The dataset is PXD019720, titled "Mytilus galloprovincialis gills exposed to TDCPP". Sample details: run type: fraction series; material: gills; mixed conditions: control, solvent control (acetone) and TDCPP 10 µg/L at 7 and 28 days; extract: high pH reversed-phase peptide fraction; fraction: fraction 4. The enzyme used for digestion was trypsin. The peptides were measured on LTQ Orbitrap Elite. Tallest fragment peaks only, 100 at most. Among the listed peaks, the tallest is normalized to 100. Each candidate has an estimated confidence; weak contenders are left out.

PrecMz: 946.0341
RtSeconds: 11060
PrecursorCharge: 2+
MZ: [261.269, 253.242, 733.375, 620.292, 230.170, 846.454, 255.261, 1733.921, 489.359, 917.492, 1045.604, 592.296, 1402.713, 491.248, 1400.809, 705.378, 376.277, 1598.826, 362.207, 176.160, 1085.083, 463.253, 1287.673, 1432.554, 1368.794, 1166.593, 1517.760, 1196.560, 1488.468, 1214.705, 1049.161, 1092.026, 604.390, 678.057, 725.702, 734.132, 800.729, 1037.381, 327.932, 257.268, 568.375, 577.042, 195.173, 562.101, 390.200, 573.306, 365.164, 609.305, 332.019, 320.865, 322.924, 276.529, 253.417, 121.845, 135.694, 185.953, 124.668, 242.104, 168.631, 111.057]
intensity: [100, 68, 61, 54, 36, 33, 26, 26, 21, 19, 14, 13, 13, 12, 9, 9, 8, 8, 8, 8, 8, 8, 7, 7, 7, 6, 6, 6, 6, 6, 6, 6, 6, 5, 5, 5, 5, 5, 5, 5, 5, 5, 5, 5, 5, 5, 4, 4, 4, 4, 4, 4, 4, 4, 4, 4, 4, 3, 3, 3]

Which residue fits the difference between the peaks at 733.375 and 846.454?
Gap 113.079: leucine or isoleucine (L/I), residue mass 113.084.

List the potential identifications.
{"[+229.1629]-C[+57.0215]TELIAQLEDLK[+229.1629]": "secure"}

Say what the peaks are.
tag ion at 230.170 | a1 at 362.207 | y1 at 376.277 | b1 at 390.200 | a2 at 463.253 | y2 at 489.359 | b2 at 491.248 | a3 at 592.296 | y3 at 604.390 | b3 at 620.292 | a4 at 705.378 | b4 at 733.375 | b5 at 846.454 | b6 at 917.492 | y7 at 1045.604 | b9 at 1287.673 | y10 at 1400.809 | b10 at 1402.713

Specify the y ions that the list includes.
y1, y2, y3, y7 and y10.

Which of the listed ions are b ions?
b1, b2, b3, b4, b5, b6, b9 and b10.

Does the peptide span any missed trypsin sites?
None present.